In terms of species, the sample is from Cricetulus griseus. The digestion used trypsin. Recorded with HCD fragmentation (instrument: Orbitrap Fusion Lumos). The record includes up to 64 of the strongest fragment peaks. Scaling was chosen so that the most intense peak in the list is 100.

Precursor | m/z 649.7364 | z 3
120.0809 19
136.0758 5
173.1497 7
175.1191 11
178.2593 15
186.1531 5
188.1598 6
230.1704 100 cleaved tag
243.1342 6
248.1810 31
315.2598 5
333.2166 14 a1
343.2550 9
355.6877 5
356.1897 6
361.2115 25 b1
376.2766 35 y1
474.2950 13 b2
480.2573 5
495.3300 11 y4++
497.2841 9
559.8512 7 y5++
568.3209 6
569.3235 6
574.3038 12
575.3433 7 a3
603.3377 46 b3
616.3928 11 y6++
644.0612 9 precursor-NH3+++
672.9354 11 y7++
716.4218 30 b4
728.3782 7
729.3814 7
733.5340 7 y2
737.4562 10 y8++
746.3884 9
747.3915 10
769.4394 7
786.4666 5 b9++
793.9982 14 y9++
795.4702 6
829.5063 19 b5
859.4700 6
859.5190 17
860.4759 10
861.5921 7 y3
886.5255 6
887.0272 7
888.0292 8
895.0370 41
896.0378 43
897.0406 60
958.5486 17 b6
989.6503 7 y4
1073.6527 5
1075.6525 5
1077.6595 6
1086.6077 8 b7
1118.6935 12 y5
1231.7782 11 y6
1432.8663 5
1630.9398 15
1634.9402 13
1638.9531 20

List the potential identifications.
  [TMT6plex]-MLEILEQQK[TMT6plex]K[TMT6plex] (99%)
Probable second peptide in the scan: [TMT6plex]-SSGPTSLFAVTVAPPGAR (3+), giving 175.1191 [y1]; 497.2841 [y5]; 568.3209 [y6]; 746.3884 [b6]; 859.4700 [b7]